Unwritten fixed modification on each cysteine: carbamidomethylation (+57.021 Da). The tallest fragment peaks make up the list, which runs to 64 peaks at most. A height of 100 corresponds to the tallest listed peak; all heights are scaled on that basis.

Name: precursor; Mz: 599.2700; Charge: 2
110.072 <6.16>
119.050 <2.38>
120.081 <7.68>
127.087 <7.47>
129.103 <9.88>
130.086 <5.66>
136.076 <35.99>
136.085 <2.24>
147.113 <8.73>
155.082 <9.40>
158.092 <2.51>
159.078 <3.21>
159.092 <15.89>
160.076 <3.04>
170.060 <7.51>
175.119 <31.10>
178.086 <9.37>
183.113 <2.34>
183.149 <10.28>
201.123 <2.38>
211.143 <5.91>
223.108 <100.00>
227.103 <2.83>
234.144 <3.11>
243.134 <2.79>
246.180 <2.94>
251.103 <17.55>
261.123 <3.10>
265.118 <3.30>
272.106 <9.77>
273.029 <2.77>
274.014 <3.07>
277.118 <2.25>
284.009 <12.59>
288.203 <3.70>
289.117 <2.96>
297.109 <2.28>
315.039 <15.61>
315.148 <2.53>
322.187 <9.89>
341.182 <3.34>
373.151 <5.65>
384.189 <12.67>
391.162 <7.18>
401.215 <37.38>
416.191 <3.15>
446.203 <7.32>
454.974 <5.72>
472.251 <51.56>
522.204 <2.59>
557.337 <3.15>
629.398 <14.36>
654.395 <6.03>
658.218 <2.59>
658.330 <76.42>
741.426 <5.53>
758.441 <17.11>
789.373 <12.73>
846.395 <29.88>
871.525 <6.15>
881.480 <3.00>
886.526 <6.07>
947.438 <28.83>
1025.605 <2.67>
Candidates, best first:
1. SYTGMWAPER | 99%
Modified residues: none | Elemental formula: C53H76N14O16S | Calculated monoisotopic mass: 1196.5284 Da | Explained intensity: 63% | Cleavages seen: 7 of 9 | From protein: Prostaglandin E2 receptor EP3 subtype (PTGER3, P43115) | Location: 20-29 | Measured neutral mass: 1196.525 Da
Peak annotations:
ion	m/z
a2	223.108
y5	658.330
y4	472.251
y3	401.215
imm. Y	136.076
y1	175.119
y7	846.395
y8	947.438
b2	251.103
imm. W	159.092
y6	789.373
y3-17	384.189
b4-18	391.162
internal YT	265.118
internal TG	159.078
internal PE	227.103
b5-18	522.204
y1-17	158.092
Likely interfering peptide: ATGPLEAQALVK, charge 2, m/z 599.35; its peaks: y1 147.113, y2 246.180, y6 629.398, y7 758.441, y8 871.525, y10 1025.605

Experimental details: organism=Homo sapiens. Precursor fragmentation: HCD.